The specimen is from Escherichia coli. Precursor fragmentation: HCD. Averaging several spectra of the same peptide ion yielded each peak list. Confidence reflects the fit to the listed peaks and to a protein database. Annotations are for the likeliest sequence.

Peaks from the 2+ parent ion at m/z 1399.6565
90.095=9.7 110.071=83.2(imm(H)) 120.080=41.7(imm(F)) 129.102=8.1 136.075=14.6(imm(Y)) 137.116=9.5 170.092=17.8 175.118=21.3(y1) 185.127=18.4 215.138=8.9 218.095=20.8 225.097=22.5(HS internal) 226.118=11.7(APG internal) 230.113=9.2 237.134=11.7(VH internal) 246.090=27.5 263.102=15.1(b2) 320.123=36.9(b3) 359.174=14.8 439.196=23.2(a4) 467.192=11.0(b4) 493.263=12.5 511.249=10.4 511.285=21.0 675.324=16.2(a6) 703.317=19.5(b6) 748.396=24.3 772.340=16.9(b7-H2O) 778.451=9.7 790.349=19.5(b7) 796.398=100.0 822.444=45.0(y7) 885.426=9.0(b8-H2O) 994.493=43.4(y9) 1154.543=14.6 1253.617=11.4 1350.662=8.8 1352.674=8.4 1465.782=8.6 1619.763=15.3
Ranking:
* FDGFVHSIGFAPGDQ[Deamidated]LDGDYVNAVTR 0.90
Modified residues: deamidation on Q15; Elemental formula: C126H180N32O41; Calculated monoisotopic mass: 2797.2984 Da; Explained intensity: 54%; Source protein: Enoyl-[acyl-carrier-protein] reductase [NADH] FabI (fabI, P0AEK4); Taxon: Escherichia coli; Residues whose order the peaks leave open: F1-D2, V5-H6, I8-D17, G18-D19, Y20-T25